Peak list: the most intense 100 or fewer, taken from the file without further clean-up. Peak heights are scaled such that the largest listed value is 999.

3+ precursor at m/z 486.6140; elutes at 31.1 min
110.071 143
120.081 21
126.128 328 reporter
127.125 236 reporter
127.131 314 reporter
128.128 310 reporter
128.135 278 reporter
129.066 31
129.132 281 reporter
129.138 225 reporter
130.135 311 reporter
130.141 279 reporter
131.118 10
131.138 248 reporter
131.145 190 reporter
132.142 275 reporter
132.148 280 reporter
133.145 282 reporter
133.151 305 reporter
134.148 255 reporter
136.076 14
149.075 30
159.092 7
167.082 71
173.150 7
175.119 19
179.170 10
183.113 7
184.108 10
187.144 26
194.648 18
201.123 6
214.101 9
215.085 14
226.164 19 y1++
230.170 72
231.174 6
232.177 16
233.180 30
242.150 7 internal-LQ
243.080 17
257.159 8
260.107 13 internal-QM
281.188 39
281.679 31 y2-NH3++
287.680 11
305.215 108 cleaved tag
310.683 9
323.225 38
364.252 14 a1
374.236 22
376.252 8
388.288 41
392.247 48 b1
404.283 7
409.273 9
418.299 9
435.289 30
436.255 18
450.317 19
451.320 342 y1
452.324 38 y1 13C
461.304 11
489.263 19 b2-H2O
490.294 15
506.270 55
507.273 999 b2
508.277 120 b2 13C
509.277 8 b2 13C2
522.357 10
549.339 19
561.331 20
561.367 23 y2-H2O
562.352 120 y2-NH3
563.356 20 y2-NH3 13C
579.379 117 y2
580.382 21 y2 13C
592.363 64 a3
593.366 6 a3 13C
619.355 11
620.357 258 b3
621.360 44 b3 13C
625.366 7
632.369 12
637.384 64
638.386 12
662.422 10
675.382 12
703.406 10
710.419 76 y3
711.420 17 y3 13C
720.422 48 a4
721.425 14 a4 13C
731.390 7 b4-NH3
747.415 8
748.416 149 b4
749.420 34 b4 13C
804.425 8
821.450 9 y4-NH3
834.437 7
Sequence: [TMTpro]-SDLQMQK[TMTpro]
Assignment confidence: 99%
Chemical formula: C50[13C]14H110N12[15N]4O19S | Calculated monoisotopic mass: 1456.8205 Da | Error: -0.2 ppm | Matched intensity: 86% | Cleavages seen: 6 of 6 | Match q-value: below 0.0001 | From protein: Probable rRNA-processing protein EBP2 (EBNA1BP2, Q99848) | Protein's organism: Homo sapiens | Neutral mass: 1456.820 Da | Order taken from the database: none

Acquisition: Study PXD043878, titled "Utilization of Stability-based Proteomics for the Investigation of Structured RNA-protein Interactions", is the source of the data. Organism of origin: Homo sapiens. Recorded for this sample: strain: LNCaP; material: nuclear lysate. The sample was digested using trypsin. MS2 spectra: HCD, acquired on Orbitrap Exploris 480.